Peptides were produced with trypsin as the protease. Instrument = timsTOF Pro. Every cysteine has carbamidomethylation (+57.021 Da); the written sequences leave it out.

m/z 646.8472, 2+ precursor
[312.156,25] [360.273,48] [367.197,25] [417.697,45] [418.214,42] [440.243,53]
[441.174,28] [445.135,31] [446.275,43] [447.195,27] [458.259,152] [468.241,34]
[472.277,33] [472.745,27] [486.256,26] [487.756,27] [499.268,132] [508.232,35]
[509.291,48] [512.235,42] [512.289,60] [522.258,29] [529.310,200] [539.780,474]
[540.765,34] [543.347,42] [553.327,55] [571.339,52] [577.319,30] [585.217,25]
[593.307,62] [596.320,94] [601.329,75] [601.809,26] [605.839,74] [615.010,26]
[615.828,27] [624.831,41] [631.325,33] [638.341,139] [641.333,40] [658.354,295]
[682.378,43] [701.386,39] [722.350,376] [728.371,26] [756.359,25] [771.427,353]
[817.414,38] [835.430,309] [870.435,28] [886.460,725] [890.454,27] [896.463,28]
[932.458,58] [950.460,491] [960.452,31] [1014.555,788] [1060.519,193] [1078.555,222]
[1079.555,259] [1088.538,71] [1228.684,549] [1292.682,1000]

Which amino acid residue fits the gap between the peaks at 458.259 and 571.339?
The spacing of 113.080 matches leucine or isoleucine (L/I), whose residue mass is 113.084.

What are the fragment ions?
446.275 y4, 593.307 y5, 722.350 y6, 835.430 y7, 418.214 y7 2+, 950.460 y8, 1078.555 y9, 539.780 y9 2+, 596.320 y10 2+, 458.259 b4, 571.339 b5, 529.310 y5-CH4SO, 658.354 y6-CH4SO, 817.414 y7-H2O, 886.460 y8-CH4SO, 932.458 y8-H2O, 1014.555 y9-CH4SO, 440.243 b4-H2O, 553.327 b5-H2O, 682.378 b6-H2O, 543.347 a5, 638.341 prec-NH3 2+, 1292.682 prec, 486.256 int. KDLE, 1079.555 y9 iso1

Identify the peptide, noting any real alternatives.
  TIKDLEM(ox)AISR (confidence 99%)

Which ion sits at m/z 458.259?
The peak at m/z 458.259 is the ion b4, which here means the first 4 residues (TIKD), charge 1+.

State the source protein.
Thyroxine-binding globulin (LOC113049294, A0A6P6K887, Carassius auratus), residues 272 to 282; number of other genes with the same peptide: 22.